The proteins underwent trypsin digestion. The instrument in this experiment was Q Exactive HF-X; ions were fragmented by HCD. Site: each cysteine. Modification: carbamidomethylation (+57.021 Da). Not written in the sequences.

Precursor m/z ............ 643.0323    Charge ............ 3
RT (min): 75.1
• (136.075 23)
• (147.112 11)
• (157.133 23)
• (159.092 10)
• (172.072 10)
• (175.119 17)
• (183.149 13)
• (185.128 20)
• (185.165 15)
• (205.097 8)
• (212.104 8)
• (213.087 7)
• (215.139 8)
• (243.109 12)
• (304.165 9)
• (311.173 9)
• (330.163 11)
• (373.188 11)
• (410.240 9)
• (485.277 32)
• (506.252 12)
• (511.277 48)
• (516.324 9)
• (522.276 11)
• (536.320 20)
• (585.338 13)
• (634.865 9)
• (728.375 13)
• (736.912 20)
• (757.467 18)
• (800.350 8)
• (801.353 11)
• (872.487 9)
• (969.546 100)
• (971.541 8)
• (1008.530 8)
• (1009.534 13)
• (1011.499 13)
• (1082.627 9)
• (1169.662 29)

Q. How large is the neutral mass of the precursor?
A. (m/z − 1.00728) × 3 = 1926.075 Da.

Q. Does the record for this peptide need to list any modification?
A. Modifications to report: none.

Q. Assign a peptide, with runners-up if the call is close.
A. LAGNVGFVSLPDQLVNKR - 0.99

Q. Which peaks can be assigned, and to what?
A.
| m/z | ion |
|---|---|
| 175.119 | y1 |
| 516.324 | y4 |
| 757.467 | y6 |
| 872.487 | y7 |
| 969.546 | y8 |
| 485.277 | y8^2 |
| 1082.627 | y9 |
| 1169.662 | y10 |
| 585.338 | y10^2 |
| 634.865 | y11^2 |
| 736.912 | y13^2 |
| 185.128 | b2 |
| 157.133 | a2 |
| 172.072 | int(GN) |
| 205.097 | int(GF) |
| 213.087 | int(PD) |
| 243.109 | int(AGN) |
| 304.165 | int(VGF) |

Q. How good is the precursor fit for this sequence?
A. The error is +3.3 ppm, given a calculated m/z of 643.0302.